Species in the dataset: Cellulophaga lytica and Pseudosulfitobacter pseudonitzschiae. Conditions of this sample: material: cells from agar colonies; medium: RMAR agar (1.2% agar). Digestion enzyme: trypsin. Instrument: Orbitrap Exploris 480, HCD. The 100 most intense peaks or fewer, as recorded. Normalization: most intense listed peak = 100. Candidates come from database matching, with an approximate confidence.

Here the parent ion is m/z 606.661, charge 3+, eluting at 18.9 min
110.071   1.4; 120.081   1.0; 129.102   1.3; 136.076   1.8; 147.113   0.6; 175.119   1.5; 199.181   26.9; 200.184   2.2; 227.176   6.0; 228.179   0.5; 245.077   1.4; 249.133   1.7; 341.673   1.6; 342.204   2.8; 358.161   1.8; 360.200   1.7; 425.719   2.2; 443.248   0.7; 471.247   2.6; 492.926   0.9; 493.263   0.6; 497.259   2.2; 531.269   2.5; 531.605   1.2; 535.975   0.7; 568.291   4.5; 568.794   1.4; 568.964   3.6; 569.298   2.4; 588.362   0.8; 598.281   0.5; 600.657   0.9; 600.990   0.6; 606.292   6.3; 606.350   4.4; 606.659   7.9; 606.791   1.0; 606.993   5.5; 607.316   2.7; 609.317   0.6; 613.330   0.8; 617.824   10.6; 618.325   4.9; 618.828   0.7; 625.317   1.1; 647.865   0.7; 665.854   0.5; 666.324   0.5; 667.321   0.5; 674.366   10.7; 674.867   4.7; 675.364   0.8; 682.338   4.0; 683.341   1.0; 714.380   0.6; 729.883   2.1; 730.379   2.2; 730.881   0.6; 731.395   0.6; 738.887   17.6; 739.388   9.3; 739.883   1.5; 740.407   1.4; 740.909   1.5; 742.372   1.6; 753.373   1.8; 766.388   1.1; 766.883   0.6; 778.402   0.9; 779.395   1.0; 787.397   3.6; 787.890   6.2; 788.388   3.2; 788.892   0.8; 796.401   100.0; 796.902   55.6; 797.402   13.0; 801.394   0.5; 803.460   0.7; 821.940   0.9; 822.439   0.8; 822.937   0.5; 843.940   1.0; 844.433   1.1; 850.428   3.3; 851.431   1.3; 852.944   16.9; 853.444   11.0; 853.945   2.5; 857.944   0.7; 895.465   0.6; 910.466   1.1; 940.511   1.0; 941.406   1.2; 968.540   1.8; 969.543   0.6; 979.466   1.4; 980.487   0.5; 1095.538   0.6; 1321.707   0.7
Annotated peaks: 110.07 immonium H, 175.12 y1, 199.18 a2, 200.18 a2 isotope, 227.18 b2, 228.18 b2 isotope, 245.08 internal-DE, 249.13 y4++, 341.67 y7++, 342.20 b3, 358.16 internal-IDE, 360.20 y3, 425.72 y9++, 443.25 a4, 471.25 b4, 492.93 y14+++, 493.26 y14+++ isotope, 497.26 y4, 531.27 y15+++, 531.61 y15+++ isotope, 568.29 y5, 568.96 y16+++, 569.30 y16+++ isotope, 600.66 prec-H2O+++, 600.99 prec-H2O+++ isotope, 606.66 prec+++, 606.99 prec+++ isotope, 609.32 y12-NH3++, 617.82 y12++, 618.33 y12++ isotope, 618.83 y12++ 2nd isotope, 625.32 y6, 665.85 y13-NH3++, 674.37 y13++, 674.87 y13++ isotope, 675.36 y13++ 2nd isotope, 682.34 y7, 683.34 y7 isotope, 729.88 b14++, 730.38 y14-NH3++, 730.88 y14-NH3++ isotope, 738.89 y14++, 739.39 y14++ isotope, 739.88 y14++ 2nd isotope, 753.37 y8, 787.40 y15-H2O++, 787.89 y15-NH3++, 788.39 y15-NH3++ isotope, 788.89 y15-NH3++ 2nd isotope, 796.40 y15++, 796.90 y15++ isotope, 797.40 y15++ 2nd isotope, 843.94 y16-H2O++, 844.43 y16-NH3++, 850.43 y9, 851.43 y9 isotope, 852.94 y16++, 853.44 y16++ isotope, 853.95 y16++ 2nd isotope, 968.54 b8, 969.54 b8 isotope, 979.47 y10, 1321.71 b13
Plausible peptides:
#1 LIDEIVREPAGGAHANR	firm
Mods: none; Molecular formula: C77H128N26O25; Matched intensity: 90%; Backbone bonds with an ion: 14 of 16; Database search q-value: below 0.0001; Organism: Cellulophaga lytica